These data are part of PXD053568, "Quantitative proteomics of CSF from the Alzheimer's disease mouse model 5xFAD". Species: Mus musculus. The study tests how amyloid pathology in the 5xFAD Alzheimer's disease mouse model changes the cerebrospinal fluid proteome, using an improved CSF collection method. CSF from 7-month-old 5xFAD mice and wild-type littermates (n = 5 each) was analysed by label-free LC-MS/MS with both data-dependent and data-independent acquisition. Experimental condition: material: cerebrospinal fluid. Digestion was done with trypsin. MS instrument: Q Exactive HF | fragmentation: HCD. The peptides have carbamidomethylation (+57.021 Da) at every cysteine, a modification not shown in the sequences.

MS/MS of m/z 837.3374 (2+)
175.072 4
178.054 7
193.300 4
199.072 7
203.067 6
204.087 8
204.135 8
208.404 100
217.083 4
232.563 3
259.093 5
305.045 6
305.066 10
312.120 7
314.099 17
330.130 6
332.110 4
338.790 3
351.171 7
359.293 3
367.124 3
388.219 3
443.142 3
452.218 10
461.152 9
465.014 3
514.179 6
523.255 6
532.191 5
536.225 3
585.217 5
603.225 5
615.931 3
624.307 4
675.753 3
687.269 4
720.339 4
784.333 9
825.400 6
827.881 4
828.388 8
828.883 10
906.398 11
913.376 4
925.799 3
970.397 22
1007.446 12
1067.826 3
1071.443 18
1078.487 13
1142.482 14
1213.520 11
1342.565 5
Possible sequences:
1) DSEEAATGECTATM[+15.9949]GK (99%)
Modified residues: oxidation on M14
Calculated mass: 1672.6556 Da
Precursor error: +2.8 ppm
Share of listed intensity explained: 57%
Bonds covered: 13 of 15
Protein: HMW kininogen-II (Kng2, Q6S9I3)
Location: 98-113
Organism: Mus musculus
Residues whose order the peaks leave open: D1-S2, G15-K16
Labelled peaks:
204.14	y2
351.17	y3
452.22	y4
523.26	y5
624.31	y6
784.33	y7
913.38	y8
970.40	y9
1071.44	y10
536.23	y10(2+)
1142.48	y11
1213.52	y12
1342.57	y13
203.07	b2
332.11	b3
461.15	b4
532.19	b5
603.23	b6
388.22	y4-64
720.34	y7-64
906.40	y9-64
1007.45	y10-64
1078.49	y11-64
314.10	b3-18
443.14	b4-18
514.18	b5-18
585.22	b6-18
175.07	a2
199.07	int SE-18
217.08	int SE
259.09	int EE
312.12	int EEA-18
330.13	int EEA